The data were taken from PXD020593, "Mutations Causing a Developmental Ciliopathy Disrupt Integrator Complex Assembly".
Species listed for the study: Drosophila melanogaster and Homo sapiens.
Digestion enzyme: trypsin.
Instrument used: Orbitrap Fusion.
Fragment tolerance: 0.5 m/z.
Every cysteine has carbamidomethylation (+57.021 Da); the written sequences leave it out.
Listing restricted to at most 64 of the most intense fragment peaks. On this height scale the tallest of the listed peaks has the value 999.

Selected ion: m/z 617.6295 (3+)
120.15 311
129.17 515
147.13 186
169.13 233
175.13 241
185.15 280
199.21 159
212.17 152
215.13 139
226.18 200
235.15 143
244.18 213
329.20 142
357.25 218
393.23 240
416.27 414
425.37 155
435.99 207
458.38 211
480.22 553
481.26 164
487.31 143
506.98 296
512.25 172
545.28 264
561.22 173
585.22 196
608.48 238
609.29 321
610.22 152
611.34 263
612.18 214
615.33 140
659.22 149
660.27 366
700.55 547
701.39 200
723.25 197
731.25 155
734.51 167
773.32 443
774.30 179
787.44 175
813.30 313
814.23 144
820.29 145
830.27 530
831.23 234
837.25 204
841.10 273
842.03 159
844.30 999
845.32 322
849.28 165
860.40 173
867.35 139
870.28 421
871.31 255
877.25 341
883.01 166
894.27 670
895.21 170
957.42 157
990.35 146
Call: MKGDLDLAIGNNESAM(+15.99)R
ID confidence: firm
Formula: C74H127N23O28S2
Calculated monoisotopic mass: 1849.8662 Da
Error: +0.2 ppm
Bonds covered: 12 of 16
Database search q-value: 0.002
Protein match: Integrator complex subunit 8 (IntS8, A1ZAK1)
Position in protein: 847-863
Species: Drosophila melanogaster
Neutral mass: 1849.867 Da
Stretches of unproven order: K2-L5, A15-M16
Peaks accounted for: {"y1": 175.13, "y3": 393.23, "y4": 480.22, "y4 M+1": 481.26, "b5": 545.28, "y5": 609.29, "y5 M+1": 610.22, "b6": 660.27, "y6": 723.25, "b7": 773.32, "b7 M+1": 774.30, "y7-17": 820.29, "y7": 837.25, "b8": 844.30, "b8 M+1": 845.32, "y16^2+": 860.40, "y8": 894.27, "y8 M+1": 895.21, "b9": 957.42}